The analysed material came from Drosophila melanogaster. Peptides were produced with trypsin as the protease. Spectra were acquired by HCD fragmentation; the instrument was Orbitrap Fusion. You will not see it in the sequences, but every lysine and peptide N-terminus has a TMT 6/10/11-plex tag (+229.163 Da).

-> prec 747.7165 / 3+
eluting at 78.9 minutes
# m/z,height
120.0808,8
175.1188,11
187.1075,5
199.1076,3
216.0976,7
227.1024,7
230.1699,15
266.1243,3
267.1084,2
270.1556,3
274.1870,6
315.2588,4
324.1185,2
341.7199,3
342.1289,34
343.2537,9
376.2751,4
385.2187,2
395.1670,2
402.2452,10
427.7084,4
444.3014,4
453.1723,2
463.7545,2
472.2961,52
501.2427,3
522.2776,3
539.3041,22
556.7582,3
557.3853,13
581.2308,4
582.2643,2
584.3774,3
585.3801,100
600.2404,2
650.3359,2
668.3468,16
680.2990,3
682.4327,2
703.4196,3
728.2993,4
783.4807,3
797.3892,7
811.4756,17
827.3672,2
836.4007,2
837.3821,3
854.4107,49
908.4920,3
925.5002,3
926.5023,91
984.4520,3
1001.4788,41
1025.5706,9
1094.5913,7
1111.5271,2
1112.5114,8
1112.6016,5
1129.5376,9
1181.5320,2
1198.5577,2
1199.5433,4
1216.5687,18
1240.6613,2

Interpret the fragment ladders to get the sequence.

For precursor m/z 747.7165 and charge 3+: neutral mass 2240.128 Da.

y-ion ladder, read starting at the C-terminus, from H2O plus a proton (19.018):
y1 175.1188: +156.1010 = R
y2 274.1870: +99.0682 = V
y3 402.2452: +128.0582 = Q
y4 539.3041: +137.0589 = H
y5 668.3468: +129.0427 = E
y6 797.3892: +129.0424 = E
y7 854.4107: +57.0215 = G
y8 1001.4788: +147.0681 = F
y9 1129.5376: +128.0588 = Q
y10 1216.5687: +87.0311 = S
End of the y ladder to MH+: 1024.57 = a gap, left open

b ions, from the N-terminus, starting at a proton (1.007):
b1 343.2537: +342.2464 = L/I with the terminal +229.16
b2 472.2961: +129.0424 = E
b3 585.3801: +113.0840 = L/I
b4 682.4327: +97.0526 = P
b5 811.4756: +129.0429 = E
b6 926.5023: +115.0267 = D
b7 1025.5706: +99.0683 = V
b8 1112.6016: +87.0310 = S
b9 1240.6613: +128.0597 = Q

We match the spectrum to LELPEDVSQFGEEHQVR, calculated mass 2240.128 Da. These steps cannot tell L from I.

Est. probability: 0.99
Annotated peaks:
| m/z | ion |
|---|---|
| 120.0808 | Imm-F |
| 175.1188 | y1 |
| 187.1075 | int VS |
| 199.1076 | int PE-CO |
| 216.0976 | int SQ |
| 227.1024 | int PE |
| 230.1699 | tag ion |
| 266.1243 | int HQ |
| 267.1084 | int EH |
| 270.1556 | y4++ |
| 274.1870 | y2 |
| 315.2588 | a1 |
| 324.1185 | int PED-H2O |
| 342.1289 | int PED |
| 343.2537 | b1 |
| 385.2187 | y3-NH3 |
| 395.1670 | int EHQ |
| 402.2452 | y3 |
| 427.7084 | y7++ |
| 444.3014 | a2 |
| 453.1723 | int GEEH |
| 472.2961 | b2 |
| 501.2427 | y8++ |
| 522.2776 | y4-NH3 |
| 539.3041 | y4 |
| 556.7582 | y9-NH3++ |
| 557.3853 | a3 |
| 585.3801 | b3 |
| 650.3359 | y5-H2O |
| 668.3468 | y5 |
| 682.4327 | b4 |
| 783.4807 | a5 |
| 797.3892 | y6 |
| 811.4756 | b5 |
| 836.4007 | y7-H2O |
| 837.3821 | y7-NH3 |
| 854.4107 | y7 |
| 908.4920 | b6-H2O |
| 926.5023 | b6 |
| 984.4520 | y8-NH3 |
| 1001.4788 | y8 |
| 1025.5706 | b7 |
| 1094.5913 | b8-H2O |
| 1111.5271 | y9-H2O |
| 1112.5114 | y9-NH3 |
| 1112.6016 | b8 |
| 1129.5376 | y9 |
| 1198.5577 | y10-H2O |
| 1199.5433 | y10-NH3 |
| 1216.5687 | y10 |
| 1240.6613 | b9 |